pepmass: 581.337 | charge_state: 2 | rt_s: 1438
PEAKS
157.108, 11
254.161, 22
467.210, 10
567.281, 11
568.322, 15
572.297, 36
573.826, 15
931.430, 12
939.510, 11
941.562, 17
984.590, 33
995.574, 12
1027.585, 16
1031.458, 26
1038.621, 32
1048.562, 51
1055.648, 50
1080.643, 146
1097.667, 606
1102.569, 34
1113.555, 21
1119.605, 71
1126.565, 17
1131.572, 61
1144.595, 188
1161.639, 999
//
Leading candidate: RPAM[+15.9949]RRVFL (60%)
Measured neutral mass: 1160.659 Da
Interpreted peaks: 254.16: b2 | 941.56: y8-CH4SO

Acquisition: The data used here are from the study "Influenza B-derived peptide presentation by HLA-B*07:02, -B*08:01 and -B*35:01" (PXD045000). The sample material stems from Homo sapiens. The study identifies influenza B virus peptides presented by HLA-B*07:02, -B*08:01 and -B*35:01, using C1R B-lymphoblastoid cells transfected with each allele, infected with influenza B or left uninfected, and profiling HLA class I immunopeptidomes. This deposit holds the uninfected C1R.B*07:02 and C1R.B*35:01 samples, each split into 9 peptide fraction pools. Recorded for this sample: strain: C1R.B*07:02; material: B-lymphoblastoid cells; genotype: transfected with HLA-B*07:02; treatment: uninfected; extract: HLA class I peptides immunopurified with W6/32 antibody; fraction: pool 1. The peptides went into the measurement without being digested by a protease. The data come from Q Exactive.